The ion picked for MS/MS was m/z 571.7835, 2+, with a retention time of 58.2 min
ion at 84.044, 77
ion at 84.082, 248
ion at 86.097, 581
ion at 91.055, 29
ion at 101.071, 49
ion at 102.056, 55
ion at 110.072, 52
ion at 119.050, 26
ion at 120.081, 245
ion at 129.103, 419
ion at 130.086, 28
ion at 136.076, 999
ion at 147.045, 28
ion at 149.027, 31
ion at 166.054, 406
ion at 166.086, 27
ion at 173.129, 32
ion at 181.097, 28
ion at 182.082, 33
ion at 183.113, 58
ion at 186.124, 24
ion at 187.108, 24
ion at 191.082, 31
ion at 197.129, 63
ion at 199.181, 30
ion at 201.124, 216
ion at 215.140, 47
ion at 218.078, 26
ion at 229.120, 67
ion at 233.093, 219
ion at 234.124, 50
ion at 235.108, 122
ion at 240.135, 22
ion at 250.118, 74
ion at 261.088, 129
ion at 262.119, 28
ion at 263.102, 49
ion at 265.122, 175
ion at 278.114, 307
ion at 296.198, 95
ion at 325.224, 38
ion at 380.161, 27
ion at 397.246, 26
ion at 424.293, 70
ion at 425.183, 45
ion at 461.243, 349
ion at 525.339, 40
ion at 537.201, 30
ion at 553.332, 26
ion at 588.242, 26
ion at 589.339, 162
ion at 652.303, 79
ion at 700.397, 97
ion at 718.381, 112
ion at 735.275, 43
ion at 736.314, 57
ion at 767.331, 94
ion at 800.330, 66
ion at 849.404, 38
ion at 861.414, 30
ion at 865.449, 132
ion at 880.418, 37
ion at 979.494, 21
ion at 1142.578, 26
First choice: YNFEKPVVM(ox), confident
Molecular formula: C53H79N11O15S; Mass error: +4.1 ppm; Matched intensity: 61%; Bond coverage: 7 of 8; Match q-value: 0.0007; Protein's organism: Homo sapiens; Measured neutral mass: 1141.552 Da; Order taken from the database: P6-V7
What each peak is: Imm-Y (136.076) | y1 (166.054) | y4 (461.243) | b2 (278.114) | Imm-K-NH3 (84.082) | Imm-F (120.081) | y2-CH4SO (201.124) | y2 (265.122) | y5 (589.339) | y7 (865.449) | b2-NH3 (261.088) | y6 (718.381) | PVV internal (296.198) | Imm-E-H2O (84.044) | a2 (250.118) | KPVV internal (424.293) | PV internal (197.129) | Imm-E (102.056) | NF-CO internal (234.124) | b3 (425.183) | y5-CH4SO (525.339) | KPV internal (325.224) | b7-NH3 (861.414) | b4-NH3 (537.201) | NF internal (262.119) | y4-CH4SO (397.246) | y8 (979.494)

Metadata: Origin (species): Homo sapiens. Recorded for this sample: extract: MHC class I immunoprecipitated peptides. Protease digestion: not performed. For these measurements the instrument was orbitrap.